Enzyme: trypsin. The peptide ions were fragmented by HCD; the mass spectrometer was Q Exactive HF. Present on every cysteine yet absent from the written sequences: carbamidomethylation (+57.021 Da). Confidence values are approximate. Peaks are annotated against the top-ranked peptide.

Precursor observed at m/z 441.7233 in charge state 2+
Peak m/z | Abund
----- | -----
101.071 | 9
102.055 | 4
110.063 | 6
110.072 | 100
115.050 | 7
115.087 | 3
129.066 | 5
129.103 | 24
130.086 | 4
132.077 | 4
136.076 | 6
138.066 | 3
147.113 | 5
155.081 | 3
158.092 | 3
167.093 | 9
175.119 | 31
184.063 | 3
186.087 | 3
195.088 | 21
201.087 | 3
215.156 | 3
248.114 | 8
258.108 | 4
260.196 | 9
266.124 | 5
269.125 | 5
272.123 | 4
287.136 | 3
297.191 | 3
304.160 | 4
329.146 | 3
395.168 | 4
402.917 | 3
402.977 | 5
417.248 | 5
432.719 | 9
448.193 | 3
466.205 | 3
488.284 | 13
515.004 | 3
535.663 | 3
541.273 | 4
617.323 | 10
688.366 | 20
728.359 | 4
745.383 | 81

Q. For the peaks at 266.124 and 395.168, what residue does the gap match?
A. The difference is 129.044, which corresponds to glutamate (E), residue mass 129.043.

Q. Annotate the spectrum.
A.
mz,ion
175.119,y1 +R
304.160,y2 +E
417.248,y3 +L
488.284,y4 +A
617.323,y5 +E
688.366,y6 +A
745.383,y7 +G
195.088,b2 +HG
266.124,b3 +A
395.168,b4 +E
466.205,b5 +A
158.092,y1-17
287.136,y2-17
728.359,y7-17
248.114,b3-18
448.193,b5-18
167.093,a2
432.719,parent-18^2
101.071,GA-28 internal
129.066,GA internal
201.087,AE internal
258.108,GAE internal
272.123,AEA internal
329.146,GAEA internal
102.055,Imm-E
110.072,Imm-H

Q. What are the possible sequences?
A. HGAEALER
Estimated probability: 0.99